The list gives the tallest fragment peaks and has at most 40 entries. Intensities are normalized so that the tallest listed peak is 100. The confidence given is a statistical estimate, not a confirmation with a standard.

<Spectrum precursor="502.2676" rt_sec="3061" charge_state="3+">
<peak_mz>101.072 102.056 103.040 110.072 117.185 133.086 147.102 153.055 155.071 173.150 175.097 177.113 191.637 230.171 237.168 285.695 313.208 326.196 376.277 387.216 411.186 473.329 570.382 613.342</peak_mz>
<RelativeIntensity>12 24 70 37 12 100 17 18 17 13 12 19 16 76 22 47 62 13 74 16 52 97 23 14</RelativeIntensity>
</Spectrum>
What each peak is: 102.056 E immonium, 230.171 tag ion, 237.168 y2(2+), 285.695 y3(2+), 376.277 y1, 411.186 b1, 473.329 y2, 570.382 y3
Best match: (+229.16)-T(+79.97)PPGSGEPPK(+229.16)
Confidence: fairly high, 90%
Modifications: a TMT 6/10/11-plex tag on the N-terminus, phosphorylation on T1 and a TMT 6/10/11-plex tag on K10 | Molecular formula: C58[13C]8H108N13[15N]2O22P | Calculated mass: 1503.7740 Da | Mass error: +4.6 ppm | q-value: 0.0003 | From protein: Microtubule-associated protein tau (Mapt, P10637) | Protein positions: 473-482 | Protein's organism: Mus musculus | Precursor neutral mass: 1503.781 Da | Order not shown by the fragments: P2-E7

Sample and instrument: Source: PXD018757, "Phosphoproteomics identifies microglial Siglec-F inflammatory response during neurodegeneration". The sample analysed here came from Mus musculus. Conditions of this sample: method: TMT labelled, phosphopeptide enrichment, LC-MS/MS. The protease used was trypsin. The method of fragmentation was HCD.